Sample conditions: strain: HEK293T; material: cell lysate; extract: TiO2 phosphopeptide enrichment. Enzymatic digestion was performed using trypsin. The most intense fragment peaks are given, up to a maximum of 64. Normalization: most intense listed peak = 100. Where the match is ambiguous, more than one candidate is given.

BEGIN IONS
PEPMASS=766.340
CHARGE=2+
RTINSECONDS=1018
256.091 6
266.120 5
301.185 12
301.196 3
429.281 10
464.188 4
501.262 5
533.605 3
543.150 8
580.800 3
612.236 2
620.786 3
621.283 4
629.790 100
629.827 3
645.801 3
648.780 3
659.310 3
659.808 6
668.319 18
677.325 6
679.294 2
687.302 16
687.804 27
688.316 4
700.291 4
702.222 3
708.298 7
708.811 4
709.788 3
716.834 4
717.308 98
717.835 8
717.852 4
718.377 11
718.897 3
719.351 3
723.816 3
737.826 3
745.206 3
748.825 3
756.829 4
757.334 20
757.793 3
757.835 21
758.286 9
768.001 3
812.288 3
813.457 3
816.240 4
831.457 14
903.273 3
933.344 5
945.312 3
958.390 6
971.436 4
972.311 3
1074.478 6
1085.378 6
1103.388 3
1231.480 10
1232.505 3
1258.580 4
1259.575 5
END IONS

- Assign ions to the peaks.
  {"301.185": "y(3) +PGK", "429.281": "y(4) +K", "831.457": "y(8)", "1074.478": "y(9) +Y[Phospho]", "1258.580": "y(11) +PS", "629.790": "y(11)^2", "687.302": "y(12)^2 +D", "737.826": "y(13)^2 +T", "816.240": "b(7)", "903.273": "b(8) +S", "1103.388": "b(10) +SL", "1231.480": "b(11) +K", "813.457": "y(8)-H2O", "620.786": "y(11)-H2O^2", "621.283": "y(11)-NH3^2", "256.091": "b(3)-H2O", "972.311": "b(9)-H2O", "1085.378": "b(10)-H2O", "757.334": "parent-H2O^2", "757.835": "parent-NH3^2", "543.150": "int. DPSY[Phospho]", "687.804": "y(12)^2 13C", "1259.575": "y(11) 13C"}

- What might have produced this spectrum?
  GTDPSY[Phospho]DSSLKPGK (prob. 99%)

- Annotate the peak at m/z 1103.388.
  m/z 1103.388 is assigned as b(10), that is, the first 10 residues (GTDPSYDSSL), charge 1+.

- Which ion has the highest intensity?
  At m/z 629.790 the ion is y(11)^2, which denotes the last 11 residues (PSYDSSLKPGK), charge 2+.

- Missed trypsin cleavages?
  It has none.

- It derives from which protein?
  Roquin-1 (RC3H1, Q5TC82), residues 511 to 524.